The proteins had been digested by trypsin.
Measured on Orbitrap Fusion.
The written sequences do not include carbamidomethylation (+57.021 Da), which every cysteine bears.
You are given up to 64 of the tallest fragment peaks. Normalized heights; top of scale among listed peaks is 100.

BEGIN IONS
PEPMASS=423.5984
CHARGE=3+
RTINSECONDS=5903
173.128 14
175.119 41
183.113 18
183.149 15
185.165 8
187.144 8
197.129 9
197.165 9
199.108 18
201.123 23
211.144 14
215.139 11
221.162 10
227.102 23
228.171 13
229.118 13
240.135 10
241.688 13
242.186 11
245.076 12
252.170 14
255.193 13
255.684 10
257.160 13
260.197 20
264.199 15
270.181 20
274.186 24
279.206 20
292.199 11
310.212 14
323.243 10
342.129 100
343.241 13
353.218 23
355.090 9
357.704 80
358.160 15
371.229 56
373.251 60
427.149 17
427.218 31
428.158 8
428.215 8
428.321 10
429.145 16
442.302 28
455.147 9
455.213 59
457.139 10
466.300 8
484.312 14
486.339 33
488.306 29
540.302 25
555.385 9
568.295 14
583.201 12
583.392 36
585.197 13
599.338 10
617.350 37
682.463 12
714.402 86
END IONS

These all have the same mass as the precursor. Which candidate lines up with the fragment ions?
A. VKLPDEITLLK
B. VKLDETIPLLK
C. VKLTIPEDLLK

C (VKLTIPEDLLK).

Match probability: 0.99
Annotation: 187.14 -> y3++, 211.14 -> b2-NH3, 228.17 -> b2, 242.19 -> y2-H2O, 260.20 -> y2, 323.24 -> b3-H2O, 342.13 -> int. PED, 357.70 -> y6++, 358.16 -> int. EDL, 442.30 -> b4, 455.21 -> int. IPED, 488.31 -> y4, 555.39 -> b5, 568.30 -> int. PEDLL, 599.34 -> y5-H2O, 617.35 -> y5, 714.40 -> y6